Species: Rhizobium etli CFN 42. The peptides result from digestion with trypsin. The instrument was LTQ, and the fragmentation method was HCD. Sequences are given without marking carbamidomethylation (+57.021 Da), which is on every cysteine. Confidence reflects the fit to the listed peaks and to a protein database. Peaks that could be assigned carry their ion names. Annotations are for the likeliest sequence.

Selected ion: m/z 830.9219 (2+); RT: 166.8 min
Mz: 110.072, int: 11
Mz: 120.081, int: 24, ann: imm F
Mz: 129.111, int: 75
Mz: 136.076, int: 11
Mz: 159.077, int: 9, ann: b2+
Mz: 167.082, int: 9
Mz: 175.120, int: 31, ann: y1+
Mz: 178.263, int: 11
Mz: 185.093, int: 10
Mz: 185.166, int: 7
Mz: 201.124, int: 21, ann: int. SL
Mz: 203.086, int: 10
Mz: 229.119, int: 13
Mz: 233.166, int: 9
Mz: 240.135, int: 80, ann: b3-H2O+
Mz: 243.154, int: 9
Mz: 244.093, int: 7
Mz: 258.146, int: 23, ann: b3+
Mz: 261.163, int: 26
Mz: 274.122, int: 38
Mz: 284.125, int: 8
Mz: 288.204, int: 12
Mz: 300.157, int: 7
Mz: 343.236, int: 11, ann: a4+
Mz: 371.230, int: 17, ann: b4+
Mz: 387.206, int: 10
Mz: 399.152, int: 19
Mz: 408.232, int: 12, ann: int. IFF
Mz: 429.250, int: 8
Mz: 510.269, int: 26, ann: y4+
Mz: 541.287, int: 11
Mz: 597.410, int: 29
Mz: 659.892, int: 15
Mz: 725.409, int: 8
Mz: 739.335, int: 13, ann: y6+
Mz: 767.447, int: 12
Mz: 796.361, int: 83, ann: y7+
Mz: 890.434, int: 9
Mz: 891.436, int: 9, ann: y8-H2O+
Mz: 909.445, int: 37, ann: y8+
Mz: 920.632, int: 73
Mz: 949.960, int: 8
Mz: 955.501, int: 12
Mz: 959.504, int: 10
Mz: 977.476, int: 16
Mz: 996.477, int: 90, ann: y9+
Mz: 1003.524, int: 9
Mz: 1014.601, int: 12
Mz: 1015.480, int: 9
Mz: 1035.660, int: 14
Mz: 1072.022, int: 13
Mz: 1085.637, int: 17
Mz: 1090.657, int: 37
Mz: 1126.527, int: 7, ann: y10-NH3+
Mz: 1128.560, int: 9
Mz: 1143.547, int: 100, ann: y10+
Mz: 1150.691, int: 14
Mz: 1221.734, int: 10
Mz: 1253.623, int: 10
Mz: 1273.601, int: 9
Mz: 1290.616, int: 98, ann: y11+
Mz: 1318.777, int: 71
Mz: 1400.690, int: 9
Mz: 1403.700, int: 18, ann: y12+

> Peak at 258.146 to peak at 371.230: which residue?
Observed difference: 113.084. Matching residue: leucine or isoleucine (L/I). Residue mass: 113.084.

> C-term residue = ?
Arginine [R].

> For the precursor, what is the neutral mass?
1659.829 Da, the result of (m/z minus 1.00728) times 2.

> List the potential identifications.
ASVIFFSLGNDTSFR (prob. 0.99)

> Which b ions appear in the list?
b2, b3 and b4.

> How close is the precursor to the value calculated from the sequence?
The deviation from the calculated m/z of 830.9201 is +2.2 ppm.

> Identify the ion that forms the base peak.
Ion y10+ is the peak at m/z 1143.547: the last 10 residues (FSLGNDTSFR), charge 1+.

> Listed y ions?
y1, y4, y6, y7, y8, y9, y10, y11 and y12.